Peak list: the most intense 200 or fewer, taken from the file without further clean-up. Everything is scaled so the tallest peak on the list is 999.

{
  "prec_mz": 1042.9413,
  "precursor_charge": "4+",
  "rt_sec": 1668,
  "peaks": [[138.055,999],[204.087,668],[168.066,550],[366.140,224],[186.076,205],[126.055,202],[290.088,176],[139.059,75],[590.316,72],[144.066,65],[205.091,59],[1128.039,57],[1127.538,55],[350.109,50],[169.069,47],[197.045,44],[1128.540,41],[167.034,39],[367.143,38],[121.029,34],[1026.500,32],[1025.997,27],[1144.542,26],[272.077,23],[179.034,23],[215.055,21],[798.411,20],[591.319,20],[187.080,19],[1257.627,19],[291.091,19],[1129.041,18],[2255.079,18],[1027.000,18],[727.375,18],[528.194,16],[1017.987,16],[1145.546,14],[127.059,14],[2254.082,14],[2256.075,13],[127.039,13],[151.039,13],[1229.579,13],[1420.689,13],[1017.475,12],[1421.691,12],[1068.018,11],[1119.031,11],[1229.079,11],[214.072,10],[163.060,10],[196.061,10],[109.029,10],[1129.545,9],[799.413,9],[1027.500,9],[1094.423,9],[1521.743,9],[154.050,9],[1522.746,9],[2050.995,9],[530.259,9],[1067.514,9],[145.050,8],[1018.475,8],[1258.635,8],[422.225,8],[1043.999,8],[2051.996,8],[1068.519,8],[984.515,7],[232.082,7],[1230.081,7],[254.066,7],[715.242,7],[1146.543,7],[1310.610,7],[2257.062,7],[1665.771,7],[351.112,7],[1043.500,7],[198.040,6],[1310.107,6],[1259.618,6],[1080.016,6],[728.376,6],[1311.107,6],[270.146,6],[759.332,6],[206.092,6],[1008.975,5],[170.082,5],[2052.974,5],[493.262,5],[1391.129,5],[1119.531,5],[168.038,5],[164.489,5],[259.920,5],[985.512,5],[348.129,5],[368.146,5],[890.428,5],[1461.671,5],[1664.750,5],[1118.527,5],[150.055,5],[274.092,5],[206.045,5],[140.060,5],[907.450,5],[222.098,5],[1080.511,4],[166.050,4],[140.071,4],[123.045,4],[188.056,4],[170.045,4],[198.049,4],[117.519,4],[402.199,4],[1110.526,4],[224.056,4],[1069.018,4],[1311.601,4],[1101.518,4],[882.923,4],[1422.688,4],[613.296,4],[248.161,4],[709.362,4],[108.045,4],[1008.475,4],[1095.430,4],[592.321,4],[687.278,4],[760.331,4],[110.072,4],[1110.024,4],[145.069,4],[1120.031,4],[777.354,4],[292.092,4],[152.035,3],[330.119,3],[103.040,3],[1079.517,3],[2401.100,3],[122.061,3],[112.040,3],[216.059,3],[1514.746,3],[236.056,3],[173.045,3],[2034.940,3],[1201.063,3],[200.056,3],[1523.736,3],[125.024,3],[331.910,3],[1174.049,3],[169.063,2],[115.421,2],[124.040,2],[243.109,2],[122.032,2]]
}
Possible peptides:
* SSLNQTYIC[+57.0215]SVAHPASSTK, glycosylated (about 2118 Da of glycan, composition uncertain) (confidence 90%)
Neutral mass: 4167.736 Da
Annotation: ox HexNAc fragment 138.055; ox HexNAc fragment iso1 139.059; ox HexNAc fragment 144.066; ox HexNAc fragment iso1 145.069; ox HexNAc-2H2O 168.066; ox HexNAc-2H2O iso1 169.069; ox HexNAc-H2O 186.076; ox HexNAc-H2O iso1 187.080; ox HexNAc 204.087; ox HexNAc iso1 205.091; ox HexNAc iso2 206.092; internal NQ 243.109; ox HexHexNAc 366.140; ox HexHexNAc iso1 367.143; ox HexHexNAc iso2 368.146; ox Hex2HexNAc 528.194; y6 590.316; y6 iso1 591.319; y6 iso2 592.321; y7 727.375; y7 iso1 728.376; y8 798.411; y8 iso1 799.413; Y0(2+) 1025.997; Y0(2+) iso1 1026.500; Y0(2+) iso2 1027.000; Y0(2+) iso3 1027.500; Y1(2+) 1127.538; Y1(2+) iso1 1128.039; Y1(2+) iso2 1128.540; Y1(2+) iso3 1129.041; y11 1144.542; y11 iso1 1145.546; y11 iso2 1146.543; Y2(2+) 1229.079; Y2(2+) iso1 1229.579; Y2(2+) iso2 1230.081; y12 1257.627; y12 iso1 1258.635; y13 1420.689; y13 iso1 1421.691; y13 iso2 1422.688; Y1 2254.082; Y1 iso1 2255.079; Y1 iso2 2256.075; Y1 iso3 2257.062

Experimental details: Sampled organism(s): Equus caballus. Conditions of this sample: material: synovial fluid; extract: native (no depletion). The protein sample was treated with trypsin for digestion. The measurements were made on Q Exactive.